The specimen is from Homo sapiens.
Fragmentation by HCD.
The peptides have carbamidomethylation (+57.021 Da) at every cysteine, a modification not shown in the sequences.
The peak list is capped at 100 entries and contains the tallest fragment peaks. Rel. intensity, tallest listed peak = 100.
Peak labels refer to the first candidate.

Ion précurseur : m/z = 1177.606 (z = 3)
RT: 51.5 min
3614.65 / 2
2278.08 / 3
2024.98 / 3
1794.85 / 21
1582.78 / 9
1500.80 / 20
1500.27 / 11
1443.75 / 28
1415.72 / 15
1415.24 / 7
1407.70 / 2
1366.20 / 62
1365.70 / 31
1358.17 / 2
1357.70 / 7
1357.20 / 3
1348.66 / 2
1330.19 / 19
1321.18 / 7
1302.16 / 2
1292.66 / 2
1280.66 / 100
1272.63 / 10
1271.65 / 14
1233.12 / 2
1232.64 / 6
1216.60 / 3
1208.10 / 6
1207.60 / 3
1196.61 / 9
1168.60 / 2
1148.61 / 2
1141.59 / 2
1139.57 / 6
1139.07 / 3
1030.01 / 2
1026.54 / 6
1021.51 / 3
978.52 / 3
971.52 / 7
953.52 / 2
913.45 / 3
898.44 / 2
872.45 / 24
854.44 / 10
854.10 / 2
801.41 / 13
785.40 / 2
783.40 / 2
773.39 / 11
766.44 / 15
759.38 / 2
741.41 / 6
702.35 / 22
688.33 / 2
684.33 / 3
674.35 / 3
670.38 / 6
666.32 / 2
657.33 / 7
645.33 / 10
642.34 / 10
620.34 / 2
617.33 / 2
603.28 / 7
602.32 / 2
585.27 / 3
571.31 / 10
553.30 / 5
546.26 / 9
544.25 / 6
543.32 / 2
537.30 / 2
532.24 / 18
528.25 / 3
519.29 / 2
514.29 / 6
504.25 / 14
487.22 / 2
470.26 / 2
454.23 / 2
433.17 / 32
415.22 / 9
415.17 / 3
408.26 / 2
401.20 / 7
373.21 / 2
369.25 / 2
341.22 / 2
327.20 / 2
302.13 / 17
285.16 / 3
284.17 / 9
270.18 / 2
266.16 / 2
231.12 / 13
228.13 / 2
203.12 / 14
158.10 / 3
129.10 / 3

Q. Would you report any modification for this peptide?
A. No, there is none to report.

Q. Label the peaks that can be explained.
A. y2 at 284.17; y4 at 544.25; y6 at 785.40; y7 at 913.45; y8 at 1026.54; y11 at 1348.66; y13 at 1582.78; y15 at 1794.85; y23^2 at 1280.66; y24^2 at 1330.19; y25^2 at 1365.70; y26^2 at 1415.24; y27^2 at 1443.75; b2 at 231.12; b4 at 433.17; b5 at 532.24; b6 at 645.33; b7 at 702.35; b8 at 801.41; b9 at 872.45; b10 at 971.52; y1-18 at 129.10; y2-18 at 266.16; y11-17^2 at 666.32; y23-18^2 at 1271.65; y24-18^2 at 1321.18; b4-18 at 415.17; b7-18 at 684.33; b8-18 at 783.40; b9-18 at 854.44; b10-18 at 953.52; a2 at 203.12; a5 at 504.25; a6 at 617.33; a7 at 674.35; int GVA at 228.13; int VLG at 270.18; int VSD at 302.13; int TKP at 327.20; int LGVA at 341.22; int VLGV at 369.25; int VSDV at 401.20; int SDVL at 415.22; int PAGPLT at 537.30; y25^2+i at 1366.20

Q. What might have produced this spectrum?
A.
1. MVSDVLGVAVPAGPLTTKPDYAGHQLQQIMEHK - high, 99%

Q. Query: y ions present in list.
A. y2, y4, y6, y7, y8, y11, y13, y15, y23, y24, y25, y26 and y27.

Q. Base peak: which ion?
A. Assignment for m/z 1280.66: y23^2, i.e. the last 23 residues (PAGPLTTKPDYAGHQLQQIMEHK), charge 2+.

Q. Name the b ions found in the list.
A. b2, b4, b5, b6, b7, b8, b9 and b10.

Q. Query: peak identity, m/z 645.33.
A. m/z 645.33 is due to b6, that is, the first 6 residues (MVSDVL), charge 1+.